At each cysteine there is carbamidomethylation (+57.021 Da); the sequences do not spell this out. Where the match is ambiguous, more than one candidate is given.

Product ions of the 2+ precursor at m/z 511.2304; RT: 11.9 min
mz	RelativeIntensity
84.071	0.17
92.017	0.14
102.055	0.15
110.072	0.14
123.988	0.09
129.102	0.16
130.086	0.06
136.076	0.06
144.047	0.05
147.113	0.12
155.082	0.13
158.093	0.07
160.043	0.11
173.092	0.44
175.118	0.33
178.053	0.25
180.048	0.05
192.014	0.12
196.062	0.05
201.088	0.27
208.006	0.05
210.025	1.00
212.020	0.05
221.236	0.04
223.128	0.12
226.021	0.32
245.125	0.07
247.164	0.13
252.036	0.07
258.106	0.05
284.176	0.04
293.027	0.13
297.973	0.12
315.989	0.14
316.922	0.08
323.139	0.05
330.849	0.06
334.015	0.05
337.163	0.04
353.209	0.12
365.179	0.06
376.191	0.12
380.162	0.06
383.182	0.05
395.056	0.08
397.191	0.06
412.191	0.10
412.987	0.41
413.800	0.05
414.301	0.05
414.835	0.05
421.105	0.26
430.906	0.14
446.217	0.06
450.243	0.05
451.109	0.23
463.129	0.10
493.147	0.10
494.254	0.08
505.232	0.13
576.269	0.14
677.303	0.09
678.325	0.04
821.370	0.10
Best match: AEGSTAESNR
Confidence: secure, 99%
Modifications: none; Chemical formula: C38H64N14O19; Monoisotopic mass: 1020.4472 Da; Precursor mass error: -0.9 ppm; Intensity explained: 22%; Bond coverage: 6 of 9; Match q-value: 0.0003; From protein: Angiotensin-converting enzyme (Ace, P09470); Position in protein: 1238-1247; Protein's organism: Mus musculus; Precursor neutral mass: 1020.446 Da; Order taken from the database: A1-E2, S4-T5, S8-N9
Assignments: 102.055 (E immonium); 158.093 (y1-NH3+); 173.092 (a2+); 175.118 (y1+); 201.088 (b2+); 258.106 (b3+); 376.191 (y3+); 505.232 (y4+); 576.269 (y5+); 821.370 (y8+)

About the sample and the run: Organism: Mus musculus. Hemibrains collagenase-digested, differential centrifugation, sucrose gradient ultracentrifugation (EV fraction 2); 5 µg protein SDS-PAGE, three gel fractions per lane, trypsin digestion; LC-MS/MS on Q Exactive HF-X; spectral counting. Sample details: strain: C57BL/6J; material: brain extracellular vesicles. Digestion: trypsin.